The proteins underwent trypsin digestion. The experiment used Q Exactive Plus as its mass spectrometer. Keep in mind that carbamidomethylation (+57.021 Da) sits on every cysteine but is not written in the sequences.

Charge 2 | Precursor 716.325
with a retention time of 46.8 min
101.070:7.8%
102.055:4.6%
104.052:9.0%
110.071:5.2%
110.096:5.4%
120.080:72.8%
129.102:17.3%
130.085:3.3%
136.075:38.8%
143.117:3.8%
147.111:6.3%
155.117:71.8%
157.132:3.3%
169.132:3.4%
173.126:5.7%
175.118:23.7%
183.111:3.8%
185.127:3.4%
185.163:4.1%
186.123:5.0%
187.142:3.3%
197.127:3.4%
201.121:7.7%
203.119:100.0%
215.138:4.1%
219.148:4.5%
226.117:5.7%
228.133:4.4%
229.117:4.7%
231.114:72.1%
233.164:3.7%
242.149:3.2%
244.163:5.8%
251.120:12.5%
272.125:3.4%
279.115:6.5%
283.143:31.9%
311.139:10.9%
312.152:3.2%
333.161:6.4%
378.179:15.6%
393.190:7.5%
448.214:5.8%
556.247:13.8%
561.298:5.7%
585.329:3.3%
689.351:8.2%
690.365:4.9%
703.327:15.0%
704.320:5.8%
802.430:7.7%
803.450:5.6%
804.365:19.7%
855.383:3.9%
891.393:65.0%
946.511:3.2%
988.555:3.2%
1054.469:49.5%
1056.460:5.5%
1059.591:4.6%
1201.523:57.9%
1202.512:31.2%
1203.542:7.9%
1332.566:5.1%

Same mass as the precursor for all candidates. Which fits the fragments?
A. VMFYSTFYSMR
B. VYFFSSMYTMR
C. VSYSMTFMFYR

Answer: A

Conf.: 95%
Competing matches: VMFYSTFYAM(+15.99)R - 5%
Fragment assignments (best match):
104.052: imm. M
120.080: imm. F
136.075: imm. Y
175.118: y1
203.119: a2
231.114: b2
251.120: internal MF-CO
279.115: internal MF
283.143: internal FY-CO
311.139: internal FY
378.179: b3
393.190: y3
556.247: y4
703.327: y5
804.365: y6
891.393: y7
1054.469: y8
1201.523: y9
1332.566: y10